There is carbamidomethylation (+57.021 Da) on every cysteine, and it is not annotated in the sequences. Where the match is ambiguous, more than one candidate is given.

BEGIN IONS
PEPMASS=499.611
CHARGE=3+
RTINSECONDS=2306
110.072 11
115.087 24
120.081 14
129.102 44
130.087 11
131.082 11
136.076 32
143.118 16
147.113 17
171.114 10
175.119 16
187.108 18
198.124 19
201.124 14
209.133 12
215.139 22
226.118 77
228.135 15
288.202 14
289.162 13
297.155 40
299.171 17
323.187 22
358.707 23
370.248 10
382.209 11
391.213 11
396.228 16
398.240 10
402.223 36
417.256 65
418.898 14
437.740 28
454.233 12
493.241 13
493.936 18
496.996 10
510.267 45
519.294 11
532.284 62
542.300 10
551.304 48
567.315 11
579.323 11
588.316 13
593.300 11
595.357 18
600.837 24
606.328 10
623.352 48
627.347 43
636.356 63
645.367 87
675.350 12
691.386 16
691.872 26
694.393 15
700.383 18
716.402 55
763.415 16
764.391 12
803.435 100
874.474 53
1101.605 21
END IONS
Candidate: PQAVGGLASALDNRK [0.99]
PTMs: none; Elemental formula: C63H109N21O21; Intensity explained: 77%; Neutral mass: 1495.811 Da
Explained peaks: 803.435 [y(7)], 645.367 [y(5)], 226.118 [b(2)], 417.256 [y(3)], 636.356 [y(13)²⁺], 532.284 [y(4)], 716.402 [y(6)], 874.474 [y(8)], 551.304 [y(11)²⁺], 623.352 [b(7)], 510.267 [b(6)], 129.102 [y(1)-H2O], 297.155 [b(3)], 402.223 [y(7)²⁺], 437.740 [y(8)²⁺], 691.872 [y(14)-NH3²⁺], 600.837 [y(12)²⁺], 358.707 [y(6)²⁺], 323.187 [y(5)²⁺], 1101.605 [y(11)], 198.124 [a(2)], 700.383 [y(14)²⁺], 493.936 [p-NH3³⁺], 595.357 [a(7)], 147.113 [y(1)], 299.171 [QAV internal], 396.228 [b(4)], 763.415 [b(9)-H2O], 143.118 [AV-CO internal], 691.386 [y(14)-H2O²⁺], 228.135 [AVG internal], 694.393 [b(8)], 493.241 [b(6)-NH3], 764.391 [b(9)-NH3], 209.133 [y(3)²⁺], 130.087 [y(1)-NH3], 542.300 [y(11)-H2O²⁺], 606.328 [b(7)-NH3], 171.114 [AV internal]

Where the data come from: Species of origin: Homo sapiens. Spectra were acquired by HCD fragmentation.